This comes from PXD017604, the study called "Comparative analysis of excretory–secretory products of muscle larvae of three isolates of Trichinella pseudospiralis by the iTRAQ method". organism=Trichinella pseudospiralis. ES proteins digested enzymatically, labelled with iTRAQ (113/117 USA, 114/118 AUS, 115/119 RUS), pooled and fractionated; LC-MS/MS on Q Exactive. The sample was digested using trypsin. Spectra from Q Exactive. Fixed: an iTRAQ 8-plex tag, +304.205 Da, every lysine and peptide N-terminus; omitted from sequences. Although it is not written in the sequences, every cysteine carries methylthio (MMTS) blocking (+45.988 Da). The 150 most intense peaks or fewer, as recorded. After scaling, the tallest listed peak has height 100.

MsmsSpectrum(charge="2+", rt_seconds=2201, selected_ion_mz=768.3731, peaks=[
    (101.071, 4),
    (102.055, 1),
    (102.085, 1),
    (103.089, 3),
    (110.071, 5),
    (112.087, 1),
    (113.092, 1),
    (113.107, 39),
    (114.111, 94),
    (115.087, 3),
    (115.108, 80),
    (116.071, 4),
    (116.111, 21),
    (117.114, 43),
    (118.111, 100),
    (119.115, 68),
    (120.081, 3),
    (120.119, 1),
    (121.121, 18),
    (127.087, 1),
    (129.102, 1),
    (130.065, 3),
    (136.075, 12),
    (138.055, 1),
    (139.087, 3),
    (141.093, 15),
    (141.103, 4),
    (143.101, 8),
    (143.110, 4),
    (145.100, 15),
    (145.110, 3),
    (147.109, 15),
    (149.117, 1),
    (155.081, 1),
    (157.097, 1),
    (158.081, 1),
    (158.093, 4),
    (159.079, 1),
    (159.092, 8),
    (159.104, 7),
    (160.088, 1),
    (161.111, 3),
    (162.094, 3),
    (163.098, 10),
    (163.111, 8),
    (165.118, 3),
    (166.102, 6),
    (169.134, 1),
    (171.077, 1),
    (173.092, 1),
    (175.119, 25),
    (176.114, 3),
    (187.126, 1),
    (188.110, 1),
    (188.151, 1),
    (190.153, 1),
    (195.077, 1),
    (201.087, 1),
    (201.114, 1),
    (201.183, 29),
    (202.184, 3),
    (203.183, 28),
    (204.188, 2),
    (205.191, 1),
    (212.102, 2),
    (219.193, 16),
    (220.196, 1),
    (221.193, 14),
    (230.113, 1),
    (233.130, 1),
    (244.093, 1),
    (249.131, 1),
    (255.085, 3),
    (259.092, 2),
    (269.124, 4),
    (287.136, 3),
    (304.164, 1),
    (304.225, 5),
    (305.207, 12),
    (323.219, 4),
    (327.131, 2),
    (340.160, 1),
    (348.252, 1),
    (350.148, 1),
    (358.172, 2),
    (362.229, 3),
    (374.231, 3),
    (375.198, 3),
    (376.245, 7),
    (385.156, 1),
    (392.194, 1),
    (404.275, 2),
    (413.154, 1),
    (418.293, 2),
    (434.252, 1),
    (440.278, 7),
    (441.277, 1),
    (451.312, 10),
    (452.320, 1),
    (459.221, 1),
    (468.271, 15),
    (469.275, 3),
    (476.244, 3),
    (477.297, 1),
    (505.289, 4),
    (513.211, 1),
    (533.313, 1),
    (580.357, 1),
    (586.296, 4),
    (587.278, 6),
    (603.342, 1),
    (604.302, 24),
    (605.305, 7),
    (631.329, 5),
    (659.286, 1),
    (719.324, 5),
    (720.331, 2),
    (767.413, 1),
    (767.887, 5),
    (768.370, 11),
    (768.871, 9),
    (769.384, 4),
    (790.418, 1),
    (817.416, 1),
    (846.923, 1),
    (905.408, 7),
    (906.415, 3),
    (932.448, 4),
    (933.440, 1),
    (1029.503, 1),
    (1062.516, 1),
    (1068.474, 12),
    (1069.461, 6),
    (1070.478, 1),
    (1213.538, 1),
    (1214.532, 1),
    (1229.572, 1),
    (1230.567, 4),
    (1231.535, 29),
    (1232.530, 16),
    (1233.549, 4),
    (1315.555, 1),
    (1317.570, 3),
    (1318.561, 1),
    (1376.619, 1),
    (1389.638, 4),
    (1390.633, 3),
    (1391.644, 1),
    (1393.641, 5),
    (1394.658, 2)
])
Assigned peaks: y1 175.119; y2 304.164; y3 375.198; y4 476.244; y5 604.302; y6 719.324; y7 905.408; y8 1068.474; b1 468.271; b2 631.329; b3 817.416; b4 932.448; y1-NH3 158.093; y2-NH3 287.136; y3-NH3 358.172; y4-NH3 459.221; y4-NH3(2+) 230.113; y5-H2O 586.296; y5-NH3 587.278; a1 440.278; a2 603.342; parent(2+) 768.370; immonium Q 101.071; immonium E 102.055; immonium R-NH3 112.087; immonium Y 136.075; immonium W 159.092; reporter ion 113.107; reporter ion 114.111; reporter ion 115.108; reporter ion 116.111; reporter ion 117.114; reporter ion 118.111; reporter ion 119.115; reporter ion 120.119; reporter ion 121.121; a1+i 441.277; b1+i 469.275; y5+i 605.305; y6+i 720.331; parent(2+)+i 768.871; y7+i 906.415
Best match: YYWDQTAER
Estimated confidence: 99%
Could also be: n/a
Modified residues: only the fixed ones
Molecular formula: C63[13C]7H98N17[15N]O21
Mass error: -2.8 ppm
Matched intensity: 61%
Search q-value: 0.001